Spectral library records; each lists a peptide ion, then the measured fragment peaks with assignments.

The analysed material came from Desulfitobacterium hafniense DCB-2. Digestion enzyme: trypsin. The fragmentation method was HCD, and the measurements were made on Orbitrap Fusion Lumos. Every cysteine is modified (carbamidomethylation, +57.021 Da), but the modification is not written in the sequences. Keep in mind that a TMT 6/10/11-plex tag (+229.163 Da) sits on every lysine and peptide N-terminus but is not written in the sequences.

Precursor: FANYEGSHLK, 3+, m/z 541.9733
102.056	8	immonium E
110.072	76	immonium H
120.082	2	immonium F
136.077	45	immonium Y
167.094	3	?
179.094	3	?
197.105	5	int SH-CO
223.158	7	int HL-CO
225.100	7	int SH
230.172	37	whole tag
246.101	3	?
251.153	6	int HL
264.112	2	int GSH-H2O
282.122	6	int GSH
313.716	24	y3^2
340.688	3	?
349.248	6	a1
357.233	4	y4^2
359.253	2	y1-NH3
367.233	3	?
376.280	92	y1
377.243	16	b1
385.744	5	y5^2
420.285	3	a2
448.281	21	b2
475.349	4	?
478.912	4	?
489.365	100	y2
530.300	3	?
534.330	8	a3
536.305	6	?
545.275	3	?
554.281	5	?
554.782	6	?
559.273	3	b8-H2O^2
562.325	71	b3
568.279	3	b8^2
568.780	3	b8^2 13C
626.425	19	y3
636.435	5	?
654.348	3	?
657.421	3	?
665.359	3	?
697.394	18	a4
713.459	6	y4
725.389	36	b4
733.894	3	?
734.394	4	?
767.433	4	?
770.480	17	y5
778.400	3	?
779.404	4	?
826.438	7	a5
849.439	2	?
850.441	4	?
854.434	24	b5
881.513	3	y6-H2O
899.524	5	y6
911.455	27	b6
953.470	3	?
970.493	21	a7
980.478	16	b7-H2O
998.488	29	b7
1062.589	2	y7
Match probability: 99%

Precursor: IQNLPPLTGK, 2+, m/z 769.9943
120.082	2	?
136.077	4	?
173.151	4	?
175.158	2	?
176.161	4	?
178.250	13	?
178.257	5	?
183.151	5	int LP-CO
186.154	3	?
188.161	6	?
211.146	2	int LP
225.100	2	?
226.084	4	?
229.169	2	?
230.172	100	whole tag
230.179	4	?
243.111	6	int QN
308.199	4	int LPP
315.262	28	a1
338.185	2	?
339.169	2	?
343.258	35	b1
356.196	3	int QNL
376.279	13	y1
409.248	4	int PPLT
421.776	3	?
433.301	18	y2
443.322	6	a2
471.317	39	b2
484.280	6	?
534.350	24	y3
540.339	3	?
557.366	25	a3
568.334	2	b3-NH3
585.361	66	b3
647.435	7	y4
653.424	3	?
670.451	29	a4
683.412	5	?
684.415	8	?
687.423	7	?
698.446	26	b4
707.399	6	?
744.488	30	y5
778.472	2	b5-NH3
795.499	4	b5
798.516	3	?
806.468	6	?
823.532	4	y6-H2O
824.534	5	?
841.472	3	?
841.541	62	y6
842.544	76	?
954.624	3	y7
955.629	6	?
965.615	2	?
1069.675	4	?
1180.707	4	?
1197.730	3	?
1364.835	3	?
1381.854	4	?
1382.853	6	?
1384.861	3	?
1385.862	3	?
Match probability: 99%

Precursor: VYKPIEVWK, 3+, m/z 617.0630
159.093	4	immonium W
173.151	4	?
176.161	6	?
178.249	6	?
178.256	5	?
183.151	7	?
186.155	4	?
188.161	7	?
211.146	5	?
230.172	100	whole tag
230.179	7	?
301.247	21	a1
329.242	29	b1
340.190	8	int PIE
376.280	28	y1
386.264	5	?
405.233	4	?
411.290	15	?
425.288	26	b3^2
492.307	18	b2
509.334	8	?
516.360	14	?
521.334	7	?
530.357	13	b5^2
562.361	37	y2
580.882	9	?
594.879	27	b6^2
595.381	28	b6^2 13C
644.415	10	b7^2
644.915	11	b7^2 13C
661.430	19	y3
679.440	8	y7^2
691.443	9	?
692.442	13	?
695.448	7	?
760.972	11	y8^2
761.475	12	y8^2 13C
761.976	14	y8^2 13C2
772.460	4	y4-H2O
790.473	18	y4
810.508	6	?
811.009	8	?
811.511	10	?
821.573	4	a3
838.021	5	?
844.489	4	?
846.028	21	?
846.527	43	?
847.029	70	?
849.567	9	b3
903.564	6	y5
1000.612	53	y6
1031.624	6	?
1033.628	5	?
1130.694	5	?
1131.691	5	?
1188.749	6	b6
1363.812	6	?
1364.811	6	?
1532.916	7	?
1534.919	15	?
1536.917	8	?
1538.926	4	?
1540.936	7	?
Match probability: 99%

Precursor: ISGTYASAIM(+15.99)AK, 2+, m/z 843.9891
136.077	4	immonium Y
173.151	5	?
176.161	4	?
178.250	10	?
178.256	5	?
186.154	4	?
188.161	8	?
228.100	3	?
230.172	100	whole tag
230.179	5	?
260.207	3	?
273.215	7	?
287.231	3	?
288.238	3	?
301.247	4	?
315.262	30	a1
343.258	28	b1
376.279	21	y1
401.311	5	?
402.295	5	a2
430.291	13	b2
447.317	22	y2
459.317	3	a3
462.202	3	?
480.213	3	?
487.313	11	b3
502.324	3	?
504.338	3	?
530.355	28	y3-CH4SO
544.334	6	?
560.366	14	a4
570.350	4	b4-H2O
588.361	22	b4
600.397	3	?
620.273	4	?
638.284	2	?
643.440	11	y4-CH4SO
714.477	8	y5-CH4SO
723.431	19	a5
751.426	24	b5
783.954	4	?
794.468	5	a6
801.511	13	y6-CH4SO
802.982	4	?
811.987	37	p-CH4SO^2
822.464	27	b6
872.548	10	y7-CH4SO
881.502	7	a7
891.486	7	b7-H2O
909.496	29	b7
952.539	8	a8
962.523	12	b8-H2O
980.533	32	b8
1035.613	8	y8-CH4SO
1065.624	18	a9
1093.619	19	b9
1176.656	7	b10-CH4SO
1193.684	5	y10-CH4SO
1247.691	3	b11-CH4SO
1280.716	14	y11-CH4SO
1393.799	4	?
1464.839	9	?
1467.847	6	?
1468.846	8	?
Match probability: 99%